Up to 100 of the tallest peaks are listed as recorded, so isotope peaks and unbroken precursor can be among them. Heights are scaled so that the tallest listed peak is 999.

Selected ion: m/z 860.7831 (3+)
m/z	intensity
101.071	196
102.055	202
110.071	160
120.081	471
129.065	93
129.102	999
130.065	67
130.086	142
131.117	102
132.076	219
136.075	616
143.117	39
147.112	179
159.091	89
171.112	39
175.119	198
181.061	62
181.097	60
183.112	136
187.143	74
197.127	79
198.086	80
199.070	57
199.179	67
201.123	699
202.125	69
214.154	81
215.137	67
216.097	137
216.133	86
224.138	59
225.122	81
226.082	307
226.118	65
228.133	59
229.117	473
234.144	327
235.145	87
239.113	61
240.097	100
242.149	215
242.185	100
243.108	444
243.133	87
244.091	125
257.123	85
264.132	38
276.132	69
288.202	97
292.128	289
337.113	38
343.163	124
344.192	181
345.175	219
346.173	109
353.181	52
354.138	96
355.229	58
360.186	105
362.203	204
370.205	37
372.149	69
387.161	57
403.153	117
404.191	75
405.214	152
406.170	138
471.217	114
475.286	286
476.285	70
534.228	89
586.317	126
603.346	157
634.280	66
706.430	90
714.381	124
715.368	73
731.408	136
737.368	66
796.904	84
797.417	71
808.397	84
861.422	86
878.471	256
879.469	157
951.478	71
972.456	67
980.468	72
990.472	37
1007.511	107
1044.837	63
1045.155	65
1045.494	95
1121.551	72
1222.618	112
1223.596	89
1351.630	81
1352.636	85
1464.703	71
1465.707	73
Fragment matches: 147.112 [y1 +K], 234.144 [y2 +S], 362.203 [y3 +Q], 475.286 [y4 +L], 603.346 [y5 +Q], 731.408 [y6 +Q], 878.471 [y7 +F], 1007.511 [y8 +E], 1121.551 [y9 +N], 1222.618 [y10 +T], 1351.630 [y11 +E], 796.904 [y13^2 +KL], 229.117 [b2 +VE], 343.163 [b3 +N], 471.217 [b4 +Q], 634.280 [b5 +Y], 129.102 [y1-H2O], 130.086 [y1-NH3], 216.133 [y2-H2O], 344.192 [y3-H2O], 345.175 [y3-NH3], 586.317 [y5-NH3], 714.381 [y6-NH3], 990.472 [y8-NH3], 201.123 [a2], 198.086 [int(TN-H2O)], 214.154 [int(QL-CO)], 215.137 [int(LE-CO)], 216.097 [int(TN)], 225.122 [int(LE-H2O)], 226.082 [int(EN-H2O)], 242.149 [int(QL)], 242.185 [int(LK)], 243.108 [int(NQ)], 243.133 [int(LE)], 244.091 [int(EN)], 257.123 [int(QQ)], 264.132 [int(QY-CO)], 276.132 [int(FQ)], 292.128 [int(QY)], 354.138 [int(ENQ-H2O)], 370.205 [int(QQL)], 372.149 [int(ENQ)], 404.191 [int(FQQ)], 405.214 [int(YQL)], 406.170 [int(NQY)], 534.228 [int(NQYQ)], 101.071 [Imm-Q], 102.055 [Imm-E], 120.081 [Imm-F], 136.075 [Imm-Y], 202.125 [a2 M+1], 235.145 [y2 M+1], 476.285 [y4 M+1], 879.469 [y7 M+1], 1352.636 [y11 M+1]
First choice: VENQYQLLKLETNEFQQLQSK, confident, 99%
Modifications: none
Formula: C114H182N30O38
Calculated monoisotopic mass: 2579.3231 Da
Share of listed intensity explained: 74%
Bonds covered: 16 of 20
Protein: Inhibitor of nuclear factor kappa-B kinase-interacting protein (IKBIP, Q70UQ0)
Residues: 72-92
Organism: Homo sapiens

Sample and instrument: Source organism: Homo sapiens. Sample conditions: material: primary fibroblasts; treatment: untreated control; extract: nuclear protein fraction; method: LC-MS/MS Q Exactive, data-dependent, label-free. The peptides come from proteins digested with trypsin. Ion dissociation was performed by HCD.